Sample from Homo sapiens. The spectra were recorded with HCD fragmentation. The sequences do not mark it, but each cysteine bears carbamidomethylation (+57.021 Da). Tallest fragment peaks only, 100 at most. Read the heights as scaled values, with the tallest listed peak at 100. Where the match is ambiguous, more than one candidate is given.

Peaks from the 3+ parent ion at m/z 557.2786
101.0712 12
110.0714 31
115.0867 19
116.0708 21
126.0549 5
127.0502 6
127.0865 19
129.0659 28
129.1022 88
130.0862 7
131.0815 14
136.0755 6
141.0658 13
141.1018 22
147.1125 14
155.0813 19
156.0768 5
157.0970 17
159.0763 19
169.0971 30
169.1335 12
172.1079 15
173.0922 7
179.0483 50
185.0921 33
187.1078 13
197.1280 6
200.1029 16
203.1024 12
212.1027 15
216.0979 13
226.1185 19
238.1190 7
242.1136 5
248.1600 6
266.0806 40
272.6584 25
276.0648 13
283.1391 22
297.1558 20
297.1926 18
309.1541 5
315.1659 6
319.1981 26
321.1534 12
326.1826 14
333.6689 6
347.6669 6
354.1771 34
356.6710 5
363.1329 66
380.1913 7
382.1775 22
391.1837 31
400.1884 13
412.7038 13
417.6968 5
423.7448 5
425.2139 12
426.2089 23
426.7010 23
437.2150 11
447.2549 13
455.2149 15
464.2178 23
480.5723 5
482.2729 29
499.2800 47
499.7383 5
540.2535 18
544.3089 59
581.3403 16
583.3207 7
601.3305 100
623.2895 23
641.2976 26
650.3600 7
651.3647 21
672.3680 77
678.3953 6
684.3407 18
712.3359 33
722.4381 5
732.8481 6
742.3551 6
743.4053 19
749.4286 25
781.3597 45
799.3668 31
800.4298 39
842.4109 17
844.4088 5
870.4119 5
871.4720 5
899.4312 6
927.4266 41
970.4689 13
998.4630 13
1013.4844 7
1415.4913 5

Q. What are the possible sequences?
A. RPGDGGTASAGAAGPGAATK
Confidence in the match: confident, 99%
Alternative assignments: none found

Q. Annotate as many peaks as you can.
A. y1 at 147.11, y2 at 248.16, y3 at 319.20, y5 at 447.25, y6 at 544.31, y6++ at 272.66, y7 at 601.33, y8 at 672.37, y9 at 743.41, y10 at 800.43, y11 at 871.47, b4 at 426.21, b6 at 540.25, b7 at 641.30, b7++ at 321.15, b8 at 712.34, b8++ at 356.67, b9 at 799.37, b9++ at 400.19, b10 at 870.41, b11 at 927.43, b11++ at 464.22, b12 at 998.46, b12++ at 499.74, y1-H2O at 129.10, y1-NH3 at 130.09, y2-NH3++ at 116.07, y4-NH3++ at 187.11, y7-H2O at 583.32, b7-H2O at 623.29, b8-H2O++ at 347.67, b9-H2O at 781.36, b9-H2O++ at 391.18, b10-H2O++ at 426.70, b11-H2O++ at 455.21, a8 at 684.34, a10 at 842.41, a11 at 899.43, a12 at 970.47, int. AG-CO at 101.07, int. PG-CO at 127.09, int. AG at 129.07, int. GT-CO at 131.08, int. GT-H2O at 141.07, int. PG at 155.08, int. GT at 159.08, int. TA at 173.09, int. AGA at 200.10, int. GPG at 212.10, int. GGT at 216.10, int. AGP at 226.12, int. AGPG at 283.14, int. AAGP at 297.16

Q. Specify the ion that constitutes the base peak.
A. Ion: y7. m/z: 601.3305. Corresponds to the last 7 residues (GPGAATK), charge 1+.

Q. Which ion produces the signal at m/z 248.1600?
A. m/z 248.1600 = y2; the last 2 residues (TK), charge 1+.